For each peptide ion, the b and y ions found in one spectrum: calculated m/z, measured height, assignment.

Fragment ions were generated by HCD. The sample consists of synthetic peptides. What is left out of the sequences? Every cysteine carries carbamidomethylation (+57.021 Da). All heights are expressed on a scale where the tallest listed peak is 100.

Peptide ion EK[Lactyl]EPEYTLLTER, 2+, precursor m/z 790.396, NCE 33
- m=175.119 i=10 y1
- m=304.162 i=3 y2
- m=330.166 i=15 b2
- m=405.209 i=9 y3
- m=459.209 i=11 b3
- m=518.293 i=9 y4
- m=561.295 i=8 y9++
- m=631.377 i=9 y5
- m=732.425 i=18 y6
- m=895.488 i=18 y7
- m=1024.531 i=11 y8
- m=1121.584 i=100 y9
- m=1250.626 i=26 y10

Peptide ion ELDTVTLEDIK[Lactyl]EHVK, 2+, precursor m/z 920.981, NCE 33
- m=147.113 i=23 y1
- m=243.134 i=16 b2
- m=246.181 i=7 y2
- m=358.161 i=15 b3
- m=383.240 i=35 y3
- m=459.209 i=29 b4
- m=512.283 i=25 y4
- m=535.280 i=2 y8++
- m=558.277 i=7 b5
- m=642.346 i=3 y10++
- m=659.325 i=6 b6
- m=691.880 i=3 y11++
- m=712.399 i=26 y5
- m=825.483 i=21 y6
- m=901.451 i=3 b8
- m=940.510 i=32 y7
- m=1016.478 i=3 b9
- m=1069.552 i=27 y8
- m=1283.684 i=100 y10
- m=1382.753 i=19 y11
- m=1483.800 i=6 y12
- m=1598.827 i=8 y13

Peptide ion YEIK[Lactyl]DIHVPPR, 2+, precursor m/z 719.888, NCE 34
- m=175.119 i=60 y1
- m=272.172 i=15 y2
- m=293.113 i=31 b2
- m=369.224 i=100 y3
- m=468.293 i=20 y4
- m=573.835 i=8 y9++
- m=605.352 i=23 y5
- m=718.436 i=17 y6
- m=721.340 i=12 b5
- m=833.463 i=25 y7
- m=971.483 i=9 b7
- m=1033.579 i=28 y8
- m=1070.552 i=9 b8
- m=1146.663 i=9 y9

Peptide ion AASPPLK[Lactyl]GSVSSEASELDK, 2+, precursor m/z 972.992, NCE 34
- m=143.081 i=5 b2
- m=147.113 i=14 y1
- m=230.114 i=7 b3
- m=262.140 i=15 y2
- m=375.224 i=15 y3
- m=504.266 i=6 y4
- m=537.303 i=5 b6
- m=591.298 i=11 y5
- m=662.336 i=10 y6
- m=737.419 i=7 b7
- m=791.378 i=3 y7
- m=809.912 i=14 y15++
- m=858.439 i=100 y16++
- m=878.410 i=6 y8
- m=965.442 i=17 y9
- m=1064.511 i=5 y10
- m=1151.543 i=8 y11
- m=1208.564 i=59 y12
- m=1408.680 i=18 y13
- m=1521.764 i=5 y14
- m=1570.760 i=4 b16
- m=1618.817 i=19 y15
- m=1715.870 i=4 y16

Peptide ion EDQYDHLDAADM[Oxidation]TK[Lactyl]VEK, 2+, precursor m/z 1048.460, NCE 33
- m=147.113 i=59 y1
- m=276.155 i=83 y2
- m=373.135 i=65 b3
- m=375.224 i=84 y3
- m=575.340 i=53 y4
- m=676.388 i=42 y5
- m=788.285 i=79 b6
- m=823.423 i=38 y6
- m=901.369 i=77 b7
- m=1080.524 i=54 y9
- m=1087.433 i=37 b9
- m=1158.470 i=52 b10
- m=1195.551 i=52 y10
- m=1273.497 i=100 b11
- m=1308.635 i=30 y11
- m=1521.580 i=42 b13

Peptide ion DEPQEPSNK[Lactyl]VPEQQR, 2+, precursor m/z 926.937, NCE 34
- m=175.119 i=22 y1
- m=245.077 i=6 b2
- m=303.178 i=6 y2
- m=431.236 i=7 y3
- m=470.188 i=9 b4
- m=599.231 i=6 b5
- m=657.331 i=100 y5
- m=756.400 i=13 y6
- m=956.516 i=8 y7
- m=1254.644 i=50 y10
- m=1383.686 i=7 y11